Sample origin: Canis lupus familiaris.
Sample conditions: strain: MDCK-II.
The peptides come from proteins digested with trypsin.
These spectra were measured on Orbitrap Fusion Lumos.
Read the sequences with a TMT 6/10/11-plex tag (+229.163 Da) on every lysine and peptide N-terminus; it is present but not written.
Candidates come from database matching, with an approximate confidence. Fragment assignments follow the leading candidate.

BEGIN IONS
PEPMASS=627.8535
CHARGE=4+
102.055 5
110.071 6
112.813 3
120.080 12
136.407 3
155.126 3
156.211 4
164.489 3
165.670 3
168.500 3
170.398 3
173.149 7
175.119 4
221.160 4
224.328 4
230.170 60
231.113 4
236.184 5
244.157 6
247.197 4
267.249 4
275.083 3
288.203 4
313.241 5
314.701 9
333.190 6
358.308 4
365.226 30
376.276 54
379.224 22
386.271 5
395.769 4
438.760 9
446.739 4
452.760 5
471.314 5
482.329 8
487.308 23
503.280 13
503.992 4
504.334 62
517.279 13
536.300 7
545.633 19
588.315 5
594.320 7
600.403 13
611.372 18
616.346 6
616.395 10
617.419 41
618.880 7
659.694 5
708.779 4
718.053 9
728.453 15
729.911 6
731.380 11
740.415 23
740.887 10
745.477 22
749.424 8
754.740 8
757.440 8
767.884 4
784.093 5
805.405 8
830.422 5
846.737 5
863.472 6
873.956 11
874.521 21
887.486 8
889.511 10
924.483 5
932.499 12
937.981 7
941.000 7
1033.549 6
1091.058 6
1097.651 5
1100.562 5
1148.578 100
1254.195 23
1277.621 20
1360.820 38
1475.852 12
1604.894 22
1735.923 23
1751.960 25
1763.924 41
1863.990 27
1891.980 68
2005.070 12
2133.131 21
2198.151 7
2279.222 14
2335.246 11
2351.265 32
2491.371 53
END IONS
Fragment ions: 376.28 is y1 +K, 504.33 is y2 +Q, 617.42 is y3 +L, 745.48 is y4 +Q, 874.52 is y5 +E, 616.40 is y6²⁺ +K, 1360.82 is y7 +E, 1475.85 is y8 +D, 1604.89 is y9 +E, 1751.96 is y10 +F, 941.00 is y11²⁺ +E, 386.27 is b1 +R, 314.70 is b3²⁺ +LE, 757.44 is b4 +E, 379.22 is b4²⁺, 452.76 is b5²⁺ +F, 1033.55 is b6 +E, 517.28 is b6²⁺, 1148.58 is b7 +D, 1277.62 is b8 +E, 545.63 is b9³⁺ +K, 1763.92 is b10 +E, 1891.98 is b11 +Q, 2005.07 is b12 +L, 2133.13 is b13 +Q, 487.31 is y2-NH3, 244.16 is y2-NH3²⁺, 728.45 is y4-NH3, 729.91 is y8-NH3²⁺, 1863.99 is y11-NH3, 932.50 is y11-NH3²⁺, 482.33 is b2-NH3, 611.37 is b3-NH3, 740.42 is b4-NH3, 887.49 is b5-NH3, 873.96 is b10-NH3²⁺, 937.98 is b11-NH3²⁺, 600.40 is a3, 1735.92 is a10, 616.35 is int. EKE, 731.38 is int. EDEK, 102.06 is Imm-E, 120.08 is Imm-F, 230.17 is whole tag
Possible peptides: {"RLEEFEDEKEQLQK": "99%"}
Modifications: only the fixed ones
Intensity explained: 69%
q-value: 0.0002
From protein: Golgin A3 (GOLGA3, A0A8C0PBI3)
Location: 663-676
Taxon: Canis lupus
Neutral mass: 2507.385 Da
Order taken from the database: L2-E3